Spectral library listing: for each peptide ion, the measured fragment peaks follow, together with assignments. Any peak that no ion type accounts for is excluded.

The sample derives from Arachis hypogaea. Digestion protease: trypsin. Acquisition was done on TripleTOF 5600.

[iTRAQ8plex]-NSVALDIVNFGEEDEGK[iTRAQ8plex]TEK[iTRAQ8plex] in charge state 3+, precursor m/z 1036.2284
300.154 24 int ALD
305.215 51 whole tag
419.257 80 b1
451.320 72 y1
478.300 20 a2
577.362 28 a3
587.350 19 b3-H2O
605.364 38 b3
650.392 17 y6^2
681.397 26 y3
904.491 100 b6
1017.584 51 b7
1170.739 19 y5
1230.707 19 b9
1543.835 17 y8
Confidence: high

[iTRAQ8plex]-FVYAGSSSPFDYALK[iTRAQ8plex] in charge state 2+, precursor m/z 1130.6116
136.074 12 Imm-Y
332.164 10 int SPF
451.313 82 y1
452.279 100 b1
551.342 43 b2
564.409 21 y2
635.446 21 y3
714.406 52 b3
785.443 33 b4
798.498 28 y4
842.475 17 b5
929.507 17 b6
1016.539 24 b7
1085.547 13 b8-H2O
1103.571 37 b8
1244.706 24 y8
1462.713 16 b11
1475.785 13 y11
Confidence: high

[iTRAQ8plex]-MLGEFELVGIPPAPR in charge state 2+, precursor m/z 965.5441
175.119 2 y1
266.149 2 int PPA
436.248 11 b1
440.269 2 y4
520.281 4 y5-NH3
521.334 3 a2
537.315 18 y5
549.347 5 b2
707.414 3 y7
735.391 3 b4
806.502 3 y8
919.557 2 y9
956.533 2 p-H2O^2
983.521 2 a6
1011.506 5 b6
1223.681 2 b8
1280.661 2 b9
1324.734 3 y12
1381.754 6 y13
1393.786 2 b10
1494.804 6 y14
1930.076 100 p
Confidence: high

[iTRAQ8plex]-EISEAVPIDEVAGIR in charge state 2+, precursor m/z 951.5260
175.119 3 y1
305.211 2 whole tag
406.259 1 a1
434.253 13 b1
515.328 2 y5
547.335 3 b2
634.365 1 b3
644.368 6 y6
763.419 2 b4
834.448 5 b5
933.526 8 b6
969.543 10 y9
1139.630 2 y11
1355.718 3 y13
1468.790 3 y14
1902.046 100 p
Confidence: high

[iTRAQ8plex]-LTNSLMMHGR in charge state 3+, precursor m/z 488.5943
104.051 9 Imm-M
110.070 29 Imm-H
158.090 4 y1-NH3
173.127 6 int SL-CO
175.117 16 y1
185.100 6 y3^2
195.085 9 int HG
201.121 4 int SL
215.113 5 y2-NH3
232.139 21 y2
269.106 14 int MH
305.210 17 whole tag
352.172 17 y3-NH3
369.201 37 y3
390.301 8 a1
400.145 8 int MMH
418.293 75 b1
500.240 66 y4
501.330 28 b2-H2O
519.340 17 b2
615.372 8 b3-H2O
631.279 100 y5
633.382 32 b3
702.403 14 b4-H2O
720.418 28 b4
744.361 15 y6
831.403 18 y7
833.518 9 b5
945.427 5 y8
1463.762 10 p
Confidence: high

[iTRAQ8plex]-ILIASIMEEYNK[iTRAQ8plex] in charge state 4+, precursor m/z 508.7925
104.054 7 Imm-M
136.074 47 Imm-Y
185.128 6 int IA
217.135 7 int IM-CO
245.129 6 int IM
390.305 11 a1
418.293 100 b1
451.313 26 y1
503.377 7 a2
531.377 33 b2
548.320 5 y2-NH3
565.354 21 y2
644.459 13 b3
715.503 16 b4
728.434 7 y3
784.539 25 b5-H2O
802.529 7 b5
857.457 4 y4
897.610 11 b6-H2O
915.622 5 b6
986.507 8 y5
Confidence: high